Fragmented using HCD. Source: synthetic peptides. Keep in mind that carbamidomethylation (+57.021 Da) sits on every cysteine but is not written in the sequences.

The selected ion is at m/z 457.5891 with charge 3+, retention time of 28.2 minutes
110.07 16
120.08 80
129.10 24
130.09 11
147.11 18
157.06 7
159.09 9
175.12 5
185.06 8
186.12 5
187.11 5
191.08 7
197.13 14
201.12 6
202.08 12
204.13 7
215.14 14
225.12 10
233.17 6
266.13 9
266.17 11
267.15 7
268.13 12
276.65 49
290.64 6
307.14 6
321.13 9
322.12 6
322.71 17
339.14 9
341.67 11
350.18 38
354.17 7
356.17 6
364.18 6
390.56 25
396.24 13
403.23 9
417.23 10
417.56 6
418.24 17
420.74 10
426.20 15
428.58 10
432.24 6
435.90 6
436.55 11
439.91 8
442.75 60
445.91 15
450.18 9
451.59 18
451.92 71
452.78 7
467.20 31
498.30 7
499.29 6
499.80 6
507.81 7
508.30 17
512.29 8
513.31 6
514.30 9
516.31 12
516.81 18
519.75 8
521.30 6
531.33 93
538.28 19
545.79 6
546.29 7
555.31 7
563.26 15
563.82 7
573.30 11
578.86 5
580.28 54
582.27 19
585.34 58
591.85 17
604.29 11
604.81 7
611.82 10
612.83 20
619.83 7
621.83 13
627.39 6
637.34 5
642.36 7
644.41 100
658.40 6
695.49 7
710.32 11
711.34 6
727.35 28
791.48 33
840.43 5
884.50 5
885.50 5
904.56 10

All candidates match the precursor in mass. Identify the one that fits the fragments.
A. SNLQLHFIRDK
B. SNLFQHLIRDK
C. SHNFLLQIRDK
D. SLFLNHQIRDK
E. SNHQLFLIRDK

E fits best. Tally of matched b and y ions: 10 for A, 14 for B, 10 for C, 10 for D and 23 for E.

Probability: 99%
Interpreted peaks:
110.07 → Imm-H
120.08 → Imm-F
129.10 → y1-H2O
130.09 → y1-NH3
147.11 → y1
185.06 → b2-NH3
202.08 → b2
266.13 → internal-HQ
266.17 → y4++
290.64 → b5++
321.13 → b3-H2O
322.12 → b3-NH3
322.71 → y5++
339.14 → b3
364.18 → b6++
390.56 → y9+++
396.24 → y6++
418.24 → y3
428.58 → y10+++
450.18 → b4-NH3
451.59 → prec-H2O+++
451.92 → prec-NH3+++
452.78 → y7++
467.20 → b4
507.81 → y8-H2O++
508.30 → y8-NH3++
513.31 → y4-H2O
514.30 → y4-NH3
516.81 → y8++
531.33 → y4
555.31 → b9++
563.26 → b5-NH3
580.28 → b5
585.34 → y9++
612.83 → b10++
627.39 → y5-NH3
642.36 → y10++
644.41 → y5
710.32 → b6-NH3
727.35 → b6
791.48 → y6
840.43 → b7
904.56 → y7